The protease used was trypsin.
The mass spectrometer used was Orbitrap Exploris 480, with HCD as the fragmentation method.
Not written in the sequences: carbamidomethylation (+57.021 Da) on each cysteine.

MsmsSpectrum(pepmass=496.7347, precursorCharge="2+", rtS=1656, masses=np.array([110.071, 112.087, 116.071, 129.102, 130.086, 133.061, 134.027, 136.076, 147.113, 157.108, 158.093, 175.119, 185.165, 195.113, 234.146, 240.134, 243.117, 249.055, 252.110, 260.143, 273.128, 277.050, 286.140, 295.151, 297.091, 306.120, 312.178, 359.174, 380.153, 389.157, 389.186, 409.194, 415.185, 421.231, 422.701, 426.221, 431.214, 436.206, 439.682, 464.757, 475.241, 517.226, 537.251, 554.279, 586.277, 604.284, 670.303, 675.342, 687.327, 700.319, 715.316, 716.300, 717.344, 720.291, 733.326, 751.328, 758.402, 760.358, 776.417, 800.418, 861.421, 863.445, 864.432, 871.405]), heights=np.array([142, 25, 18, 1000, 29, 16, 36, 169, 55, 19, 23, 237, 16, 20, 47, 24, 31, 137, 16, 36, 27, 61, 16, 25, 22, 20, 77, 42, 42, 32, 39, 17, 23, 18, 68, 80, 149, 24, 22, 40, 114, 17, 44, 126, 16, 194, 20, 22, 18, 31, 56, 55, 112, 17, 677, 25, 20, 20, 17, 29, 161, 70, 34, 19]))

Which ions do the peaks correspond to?
175.119 [y1 +R], 312.178 [y2 +H], 475.241 [y3 +Y], 604.284 [y4 +E], 733.326 [y5 +E], 861.421 [y6 +K], 431.214 [y6^2], 260.143 [b2 +MK], 389.186 [b3 +E], 157.108 [y1-18], 158.093 [y1-17], 295.151 [y2-17], 586.277 [y4-18], 715.316 [y5-18], 716.300 [y5-17], 422.701 [y6-17^2], 243.117 [b2-17], 110.071 [H immonium], 112.087 [R-17 immonium], 136.076 [Y immonium]

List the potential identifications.
#1 MKEEYHR (99%)

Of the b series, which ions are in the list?
b2 and b3.

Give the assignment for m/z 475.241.
m/z 475.241 corresponds to y3, i.e. the last 3 residues (YHR), charge 1+.